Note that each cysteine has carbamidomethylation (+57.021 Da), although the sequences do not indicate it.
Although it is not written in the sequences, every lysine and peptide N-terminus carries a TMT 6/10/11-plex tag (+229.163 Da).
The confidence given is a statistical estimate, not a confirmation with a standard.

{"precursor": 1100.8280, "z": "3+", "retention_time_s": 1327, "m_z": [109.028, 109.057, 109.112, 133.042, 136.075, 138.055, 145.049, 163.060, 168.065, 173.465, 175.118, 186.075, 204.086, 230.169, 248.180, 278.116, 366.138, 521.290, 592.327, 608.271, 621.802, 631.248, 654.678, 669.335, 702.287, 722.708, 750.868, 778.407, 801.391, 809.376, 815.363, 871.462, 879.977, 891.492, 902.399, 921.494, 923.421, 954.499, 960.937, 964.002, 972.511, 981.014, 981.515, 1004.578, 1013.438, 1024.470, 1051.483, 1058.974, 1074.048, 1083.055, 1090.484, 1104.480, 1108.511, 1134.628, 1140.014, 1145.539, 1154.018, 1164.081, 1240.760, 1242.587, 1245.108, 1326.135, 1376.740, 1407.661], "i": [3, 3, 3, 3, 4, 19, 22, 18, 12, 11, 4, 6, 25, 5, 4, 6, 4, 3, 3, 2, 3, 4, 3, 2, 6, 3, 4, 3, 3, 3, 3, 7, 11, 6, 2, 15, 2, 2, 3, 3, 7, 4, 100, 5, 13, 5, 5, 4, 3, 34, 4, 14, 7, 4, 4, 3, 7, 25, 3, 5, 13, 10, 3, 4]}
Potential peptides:
- FNTWLLHN[+1540.5285]ETVR selected as M+1 (fairly confident)
Modified residues: an N-glycan of composition HexNAc2Hex7 on N8
Elemental formula: C136[13C]4H220N23[15N]O66
Calculated mass: 3298.4701 Da
Explained intensity: 54%
Bond coverage: 5 of 11
From protein: Uncharacterized protein (CTHT_0003710, G0RZP6)
Species: Chaetomium thermophilum
Labelled peaks: Y1++ at 981.515 | Y2++ at 1083.055 | HexNAc oxonium at 204.086 | Y3++ at 1164.081 | HexNAc fragment oxonium at 138.055 | Y4++ at 1245.108 | HexNAc-2H2O oxonium at 168.065 | Y0++ at 879.977 | Y5++ at 1326.135 | HexNAc-H2O oxonium at 186.075 | b5 at 891.492 | whole tag at 230.169 | b6 at 1004.578 | HexHexNAc oxonium at 366.138 | y1 at 175.118 | b3 at 592.327 | b4 at 778.407 | Y1+++ at 654.678

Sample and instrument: Taxonomy: Thermochaetoides thermophila. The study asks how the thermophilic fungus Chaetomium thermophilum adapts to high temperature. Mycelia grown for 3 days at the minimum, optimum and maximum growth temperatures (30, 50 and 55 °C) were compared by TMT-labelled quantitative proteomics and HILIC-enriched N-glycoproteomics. Sample conditions: strain: CGMCC 3.17990; material: mycelium; medium: CCM medium; time: 3 days growth; temperature: 30, 50 and 55 °C mixed in one TMT set; fraction: 17. Digestion enzyme: trypsin. How were the spectra acquired? On Q Exactive Plus, using HCD.